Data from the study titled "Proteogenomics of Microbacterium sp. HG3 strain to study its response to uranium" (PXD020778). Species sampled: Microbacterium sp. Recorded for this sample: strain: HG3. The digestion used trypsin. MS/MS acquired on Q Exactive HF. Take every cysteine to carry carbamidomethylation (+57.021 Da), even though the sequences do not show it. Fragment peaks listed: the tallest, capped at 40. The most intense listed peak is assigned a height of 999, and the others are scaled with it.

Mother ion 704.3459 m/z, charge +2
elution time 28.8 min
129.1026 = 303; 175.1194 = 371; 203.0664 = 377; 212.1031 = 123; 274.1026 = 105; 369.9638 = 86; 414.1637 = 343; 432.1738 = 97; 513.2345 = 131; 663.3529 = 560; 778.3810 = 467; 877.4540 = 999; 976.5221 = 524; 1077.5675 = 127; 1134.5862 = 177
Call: SDAGTVVDWSSKR, probability 99%
Theoretical neutral mass: 1406.6790 Da
Mass error: -1.2 ppm
Bonds covered: 8 of 12
Precursor neutral mass: 1406.677 Da
Order taken from the database: S1-D2, W9-K12
Peak labels: 175.1194 y1, 203.0664 b2, 274.1026 b3, 414.1637 b5-H2O, 432.1738 b5, 513.2345 b6-H2O, 663.3529 y5, 778.3810 y6, 877.4540 y7, 976.5221 y8, 1077.5675 y9, 1134.5862 y10